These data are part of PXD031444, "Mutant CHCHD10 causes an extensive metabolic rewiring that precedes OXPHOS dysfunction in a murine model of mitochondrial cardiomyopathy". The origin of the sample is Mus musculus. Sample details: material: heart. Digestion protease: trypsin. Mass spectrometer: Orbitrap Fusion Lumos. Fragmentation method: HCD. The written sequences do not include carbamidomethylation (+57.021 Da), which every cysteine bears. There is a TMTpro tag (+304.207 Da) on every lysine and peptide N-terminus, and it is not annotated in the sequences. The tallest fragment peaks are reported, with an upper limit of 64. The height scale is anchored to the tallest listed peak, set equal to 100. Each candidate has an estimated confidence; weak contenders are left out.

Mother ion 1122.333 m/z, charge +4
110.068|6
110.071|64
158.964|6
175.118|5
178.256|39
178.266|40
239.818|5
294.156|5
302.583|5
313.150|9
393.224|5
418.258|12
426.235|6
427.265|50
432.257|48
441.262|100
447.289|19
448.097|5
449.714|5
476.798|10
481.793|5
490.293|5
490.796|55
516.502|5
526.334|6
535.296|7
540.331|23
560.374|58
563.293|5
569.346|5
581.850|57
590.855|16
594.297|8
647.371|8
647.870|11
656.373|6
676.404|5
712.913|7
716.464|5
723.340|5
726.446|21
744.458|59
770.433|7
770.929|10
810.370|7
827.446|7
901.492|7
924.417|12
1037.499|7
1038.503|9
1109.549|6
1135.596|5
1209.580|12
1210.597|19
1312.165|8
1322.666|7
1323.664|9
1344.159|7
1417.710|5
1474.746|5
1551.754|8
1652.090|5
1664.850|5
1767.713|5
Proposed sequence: AALPSHVVTMLDNFPTNLHPM[Oxidation]SQLSAAITALNSESNFAR - almost certain, 98%
PTMs: oxidation on M21
Elemental formula: C190[13C]7H314N52[15N]2O61S2
Monoisotopic mass: 4485.2745 Da
Bonds covered: 22 of 38
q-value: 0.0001
Protein's organism: Mus musculus
Stretches of unproven order: A1-A2, P4-S5, F14-Q23, S25-A27, T29-A30, S35-N36, F37-A38
Fragment annotation: 175.118 -> y1, 393.224 -> y3, 594.297 -> y5, 723.340 -> y6, 810.370 -> y7, 924.417 -> y8, 1037.499 -> y9, 1209.580 -> y11, 1322.666 -> y12, 1551.754 -> y15, 1664.850 -> y16, 447.289 -> b2, 560.374 -> b3, 744.458 -> b5, 441.262 -> b6++, 490.796 -> b7++, 540.331 -> b8++, 590.855 -> b9++, 656.373 -> b10++, 712.913 -> b11++, 770.433 -> b12++, 827.446 -> b13++, 726.446 -> b5-H2O, 432.257 -> b6-H2O++, 481.793 -> b7-H2O++, 581.850 -> b9-H2O++, 647.371 -> b10-H2O++, 716.464 -> a5, 313.150 -> internal PTN, 426.235 -> internal PTNL, 563.293 -> internal PTNLH, 110.071 -> imm H, 647.870 -> b10-H2O++ isotope, 770.929 -> b12++ isotope, 1038.503 -> y9 isotope, 1323.664 -> y12 isotope